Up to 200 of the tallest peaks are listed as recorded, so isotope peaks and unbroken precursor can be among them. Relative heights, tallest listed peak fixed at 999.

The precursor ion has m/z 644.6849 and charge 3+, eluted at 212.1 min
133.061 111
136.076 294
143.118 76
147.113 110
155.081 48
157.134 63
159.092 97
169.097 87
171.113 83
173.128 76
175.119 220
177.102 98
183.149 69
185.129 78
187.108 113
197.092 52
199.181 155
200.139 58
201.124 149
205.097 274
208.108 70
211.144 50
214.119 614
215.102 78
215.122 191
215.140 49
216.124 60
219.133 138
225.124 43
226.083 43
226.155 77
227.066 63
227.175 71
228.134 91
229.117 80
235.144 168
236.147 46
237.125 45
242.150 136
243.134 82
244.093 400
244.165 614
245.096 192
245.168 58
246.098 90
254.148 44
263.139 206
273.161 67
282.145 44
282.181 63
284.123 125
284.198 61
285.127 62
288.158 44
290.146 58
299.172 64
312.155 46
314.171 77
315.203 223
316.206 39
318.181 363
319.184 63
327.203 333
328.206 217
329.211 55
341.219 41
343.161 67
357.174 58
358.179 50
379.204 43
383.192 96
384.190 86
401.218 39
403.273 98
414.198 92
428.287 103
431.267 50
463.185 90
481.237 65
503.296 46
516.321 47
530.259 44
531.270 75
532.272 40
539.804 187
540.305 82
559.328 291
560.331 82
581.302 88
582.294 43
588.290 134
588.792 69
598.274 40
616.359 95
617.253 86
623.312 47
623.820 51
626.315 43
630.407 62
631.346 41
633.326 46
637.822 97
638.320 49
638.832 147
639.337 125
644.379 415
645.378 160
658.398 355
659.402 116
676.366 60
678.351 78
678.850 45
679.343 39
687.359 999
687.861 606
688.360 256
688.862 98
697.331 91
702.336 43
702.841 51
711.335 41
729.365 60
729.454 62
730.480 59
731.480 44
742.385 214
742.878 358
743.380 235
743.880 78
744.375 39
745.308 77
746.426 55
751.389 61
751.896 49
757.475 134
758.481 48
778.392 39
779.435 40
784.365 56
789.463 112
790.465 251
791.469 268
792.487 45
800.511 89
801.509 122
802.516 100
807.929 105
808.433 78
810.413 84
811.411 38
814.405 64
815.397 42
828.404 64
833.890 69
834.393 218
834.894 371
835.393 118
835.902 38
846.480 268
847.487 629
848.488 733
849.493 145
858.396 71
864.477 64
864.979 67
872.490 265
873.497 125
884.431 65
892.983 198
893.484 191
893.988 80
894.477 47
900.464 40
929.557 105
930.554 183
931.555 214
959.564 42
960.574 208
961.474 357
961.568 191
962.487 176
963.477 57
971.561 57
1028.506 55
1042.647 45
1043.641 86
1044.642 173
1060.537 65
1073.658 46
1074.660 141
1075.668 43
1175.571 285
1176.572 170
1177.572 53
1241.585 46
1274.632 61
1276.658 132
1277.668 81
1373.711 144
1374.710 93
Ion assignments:
mz,ion
147.113,y(1) +K
244.165,y(2) +P
315.203,y(3) +A
428.287,y(4) +I
658.398,y(6) +VM
872.490,y(8) +DV
971.561,y(9) +V
1276.658,y(12) +PAD(+21.98)
638.832,y(12) 2+
687.359,y(13) 2+ +P
751.389,y(14) 2+ +Q
807.929,y(15) 2+ +I
864.477,y(16) 2+ +L
892.983,y(17) 2+ +G
205.097,b(2) +FG
318.181,b(3) +L
431.267,b(4) +I
559.328,b(5) +Q
961.474,b(9)
1060.537,b(10) +V
1175.571,b(11) +D
1274.632,b(12) +V
1373.711,b(13) +V
226.155,y(2)-H2O
581.302,y(11)-H2O 2+
678.351,y(13)-H2O 2+
742.385,y(14)-H2O 2+
742.878,y(14)-NH3 2+
177.102,a(2)
403.273,a(4)
282.181,int IAP
284.198,int GLI
314.171,int VDV
617.253,int PPAD(+21.98)VD
245.168,y(2) isotope
316.206,y(3) isotope
319.184,b(3) isotope
560.331,b(5) isotope
639.337,y(12) 2+ isotope
659.402,y(6) isotope
678.850,y(13)-H2O 2+ isotope
687.861,y(13) 2+ isotope
688.360,y(13) 2+ 2nd isotope
688.862,y(13) 2+ 3rd isotope
743.380,y(14)-NH3 2+ isotope
743.880,y(14)-NH3 2+ 2nd isotope
744.375,y(14)-NH3 2+ 3rd isotope
751.896,y(14) 2+ isotope
808.433,y(15) 2+ isotope
864.979,y(16) 2+ isotope
873.497,y(8) isotope
893.484,y(17) 2+ isotope
893.988,y(17) 2+ 2nd isotope
1176.572,b(11) isotope
1177.572,b(11) 2nd isotope
1277.668,y(12) isotope
1374.710,b(13) isotope
Matches:
1) FGLIQPPADVDVVMIAPK with a sodium ion in place of a proton (+21.982 Da) (unlocalised) [0.90]

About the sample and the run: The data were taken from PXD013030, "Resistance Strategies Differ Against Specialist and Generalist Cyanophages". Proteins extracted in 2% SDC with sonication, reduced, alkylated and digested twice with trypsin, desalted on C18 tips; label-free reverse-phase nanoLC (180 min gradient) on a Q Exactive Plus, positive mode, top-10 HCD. Digestion protease: trypsin. Precursor fragmentation: HCD.